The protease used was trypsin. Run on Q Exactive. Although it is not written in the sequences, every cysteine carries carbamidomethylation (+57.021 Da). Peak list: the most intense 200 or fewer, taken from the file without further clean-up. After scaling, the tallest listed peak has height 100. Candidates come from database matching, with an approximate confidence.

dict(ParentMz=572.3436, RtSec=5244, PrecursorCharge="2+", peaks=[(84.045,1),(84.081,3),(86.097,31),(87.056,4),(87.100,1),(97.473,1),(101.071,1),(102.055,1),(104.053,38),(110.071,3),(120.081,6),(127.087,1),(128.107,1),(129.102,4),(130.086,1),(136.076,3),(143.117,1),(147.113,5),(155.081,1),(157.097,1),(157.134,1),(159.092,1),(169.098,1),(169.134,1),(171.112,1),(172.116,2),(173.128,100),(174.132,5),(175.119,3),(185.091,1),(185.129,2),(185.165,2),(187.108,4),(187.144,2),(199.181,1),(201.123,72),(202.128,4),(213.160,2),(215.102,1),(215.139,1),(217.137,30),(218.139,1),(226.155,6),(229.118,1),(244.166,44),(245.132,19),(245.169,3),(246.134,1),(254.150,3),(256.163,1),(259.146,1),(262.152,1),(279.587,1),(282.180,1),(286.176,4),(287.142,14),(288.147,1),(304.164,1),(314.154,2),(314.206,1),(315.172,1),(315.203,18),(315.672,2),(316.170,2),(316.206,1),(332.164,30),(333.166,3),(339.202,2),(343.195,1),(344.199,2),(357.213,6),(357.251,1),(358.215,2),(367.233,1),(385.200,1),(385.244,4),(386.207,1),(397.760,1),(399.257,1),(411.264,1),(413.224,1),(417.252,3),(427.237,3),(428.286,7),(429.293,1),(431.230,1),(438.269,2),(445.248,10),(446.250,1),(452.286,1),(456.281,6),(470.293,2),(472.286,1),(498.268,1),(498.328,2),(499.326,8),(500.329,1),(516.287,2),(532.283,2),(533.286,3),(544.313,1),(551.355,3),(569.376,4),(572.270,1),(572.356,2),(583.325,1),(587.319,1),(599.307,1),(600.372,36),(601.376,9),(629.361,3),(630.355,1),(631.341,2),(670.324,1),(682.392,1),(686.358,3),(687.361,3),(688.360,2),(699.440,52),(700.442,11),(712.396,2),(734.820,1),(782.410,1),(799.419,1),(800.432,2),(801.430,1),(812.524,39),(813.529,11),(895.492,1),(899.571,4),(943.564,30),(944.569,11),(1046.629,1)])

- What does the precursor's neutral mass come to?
  Evaluating 2 × (m/z − 1.00728) gives 1142.673 Da.

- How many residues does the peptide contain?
  A total of 11 residues.

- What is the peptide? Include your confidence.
  SLMLVTALAPK [99%]

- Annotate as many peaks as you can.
  147.11,y(1)
244.17,y(2)
315.20,y(3)
428.29,y(4)
499.33,y(5)
600.37,y(6)
699.44,y(7)
812.52,y(8)
943.56,y(9)
472.29,y(9)²⁺
201.12,b(2)
332.16,b(3)
445.25,b(4)
544.31,b(5)
129.10,y(1)-H2O
130.09,y(1)-NH3
226.16,y(2)-H2O
411.26,y(4)-NH3
397.76,y(8)-H2O²⁺
314.15,b(3)-H2O
427.24,b(4)-H2O
173.13,a(2)
417.25,a(4)
157.13,internal AL-CO
169.10,internal AP
185.13,internal AL
185.17,internal LV-CO
213.16,internal LV
217.14,internal LM-CO
245.13,internal LM
256.16,internal ALA
282.18,internal LAP
286.18,internal TAL
314.21,internal LVT
344.20,internal MLV
357.21,internal TALA
358.22,internal LML
385.24,internal LVTA
84.08,imm(K-NH3)
86.10,imm(L/I)
104.05,imm(M)
87.10,imm(L/I) isotope
174.13,a(2) isotope
202.13,b(2) isotope
218.14,internal LM-CO isotope
245.17,y(2) isotope
246.13,internal LM isotope
316.21,y(3) isotope
333.17,b(3) isotope
429.29,y(4) isotope
446.25,b(4) isotope
500.33,y(5) isotope
601.38,y(6) isotope
700.44,y(7) isotope
813.53,y(8) isotope
944.57,y(9) isotope

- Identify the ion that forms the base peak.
  Ion: a(2). m/z: 173.128. Corresponds to the first 2 residues (SL), charge 1+, minus CO.

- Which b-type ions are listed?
  b2, b3, b4 and b5.

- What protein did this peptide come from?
  Fumarate hydratase class II (fumC, A0ABX6ELF4, Methylocystis rosea), residues 406 to 416.

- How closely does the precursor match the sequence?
  From the calculated m/z, 572.3439, an error of -0.6 ppm follows.